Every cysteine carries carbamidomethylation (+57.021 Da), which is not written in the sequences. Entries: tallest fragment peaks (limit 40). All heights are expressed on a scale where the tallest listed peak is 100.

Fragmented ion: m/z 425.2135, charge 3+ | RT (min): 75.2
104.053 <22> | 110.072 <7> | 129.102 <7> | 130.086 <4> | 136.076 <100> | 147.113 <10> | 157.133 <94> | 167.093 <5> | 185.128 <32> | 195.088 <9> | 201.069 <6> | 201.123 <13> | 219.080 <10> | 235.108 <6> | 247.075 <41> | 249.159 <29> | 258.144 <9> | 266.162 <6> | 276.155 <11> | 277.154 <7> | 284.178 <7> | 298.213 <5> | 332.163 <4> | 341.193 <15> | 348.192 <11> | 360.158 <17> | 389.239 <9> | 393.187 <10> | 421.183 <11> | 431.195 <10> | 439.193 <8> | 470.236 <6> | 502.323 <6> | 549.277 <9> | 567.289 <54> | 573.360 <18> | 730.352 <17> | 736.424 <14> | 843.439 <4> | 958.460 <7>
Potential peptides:
#1 AIMDIYPEGHK: 99%
Modified residues: none | Monoisotopic mass: 1272.6173 Da | Error: +1.1 ppm | Explained intensity: 80% | Cleavages seen: 8 of 10 | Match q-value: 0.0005 | Organism: Caenorhabditis elegans | Order taken from the database: A1-I2, G9-H10
Labelled peaks: 147.113: y1; 341.193: y3; 470.236: y4; 567.289: y5; 730.352: y6; 843.439: y7; 958.460: y8; 185.128: b2; 431.195: b4; 129.102: y1-H2O; 130.086: y1-NH3; 266.162: y2-H2O; 549.277: y5-H2O; 157.133: a2; 167.093: int. GH-CO; 195.088: int. GH; 219.080: int. MD-CO; 247.075: int. MD; 249.159: int. IY-CO; 277.154: int. IY; 360.158: int. IMD; 421.183: int. PEGH; 104.053: imm. M; 110.072: imm. H; 136.076: imm. Y

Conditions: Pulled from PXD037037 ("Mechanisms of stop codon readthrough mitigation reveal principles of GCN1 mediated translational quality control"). Organisms in this study: Caenorhabditis elegans and Homo sapiens. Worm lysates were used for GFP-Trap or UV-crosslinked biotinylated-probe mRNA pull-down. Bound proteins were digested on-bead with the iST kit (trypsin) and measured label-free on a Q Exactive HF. Enzymatic digestion was performed using trypsin. Acquisition details: instrument Q Exactive HF, fragmentation HCD.